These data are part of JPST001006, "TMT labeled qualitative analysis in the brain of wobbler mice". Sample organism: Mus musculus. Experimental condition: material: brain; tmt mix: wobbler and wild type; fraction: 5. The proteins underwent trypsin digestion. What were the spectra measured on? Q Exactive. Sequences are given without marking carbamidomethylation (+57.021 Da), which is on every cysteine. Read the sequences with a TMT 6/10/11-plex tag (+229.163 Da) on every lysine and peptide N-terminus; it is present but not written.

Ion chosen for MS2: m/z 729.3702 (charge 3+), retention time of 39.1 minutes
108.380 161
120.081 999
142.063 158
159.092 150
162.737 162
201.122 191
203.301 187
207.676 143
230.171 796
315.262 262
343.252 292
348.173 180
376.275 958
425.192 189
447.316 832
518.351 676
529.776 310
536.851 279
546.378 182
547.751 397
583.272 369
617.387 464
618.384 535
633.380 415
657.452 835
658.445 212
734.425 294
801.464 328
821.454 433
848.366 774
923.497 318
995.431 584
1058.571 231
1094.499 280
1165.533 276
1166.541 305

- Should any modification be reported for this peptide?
  Yes, the peptide bears deamidation on N13.

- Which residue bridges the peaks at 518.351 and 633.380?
  The gap equals 115.029 and corresponds to asparagine (N) with deamidation, which has a residue mass of 115.027.

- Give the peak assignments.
  120.081 (imm F), 376.275 (y1+), 447.316 (y2+), 230.171 (whole tag), 848.366 (b5+), 518.351 (y3+), 995.431 (b6+), 821.454 (y6+), 633.380 (y4+), 1166.541 (b8+ iso1), 734.425 (y5+), 1094.499 (b7+), 1165.533 (b8+), 201.122 (internal-VT)

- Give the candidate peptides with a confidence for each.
  MDENEFVAVTSTN(deam)AAK [confident]

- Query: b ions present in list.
  b5, b6, b7 and b8.